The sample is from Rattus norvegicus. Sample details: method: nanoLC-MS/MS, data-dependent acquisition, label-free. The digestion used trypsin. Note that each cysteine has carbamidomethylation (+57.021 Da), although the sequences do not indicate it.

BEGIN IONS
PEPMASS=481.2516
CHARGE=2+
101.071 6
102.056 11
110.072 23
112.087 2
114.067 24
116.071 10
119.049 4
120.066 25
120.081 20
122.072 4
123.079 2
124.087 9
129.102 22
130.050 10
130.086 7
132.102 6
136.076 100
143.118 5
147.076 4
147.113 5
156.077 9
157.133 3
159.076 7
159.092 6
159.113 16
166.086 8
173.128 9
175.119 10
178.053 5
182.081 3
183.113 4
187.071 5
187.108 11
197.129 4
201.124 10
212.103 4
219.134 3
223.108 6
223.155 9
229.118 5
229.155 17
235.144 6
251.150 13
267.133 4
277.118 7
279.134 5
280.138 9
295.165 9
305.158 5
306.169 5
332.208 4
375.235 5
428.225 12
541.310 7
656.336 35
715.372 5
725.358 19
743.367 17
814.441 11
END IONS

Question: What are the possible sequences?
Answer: RDGVLDSVT (confidence 0.99)

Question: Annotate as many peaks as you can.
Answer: y1 (120.066); y2 (219.134); y3 (306.169); b4 (428.225); b5 (541.310); b6 (656.336); b7 (743.367); y1-H2O (102.056); y2-H2O (201.124); b7-H2O (725.358); a7 (715.372); Imm-R-NH3 (112.087)

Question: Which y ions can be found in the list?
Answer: y1, y2 and y3.

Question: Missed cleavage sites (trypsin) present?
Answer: After R1; 1 in total.

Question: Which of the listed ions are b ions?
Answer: b4, b5, b6 and b7.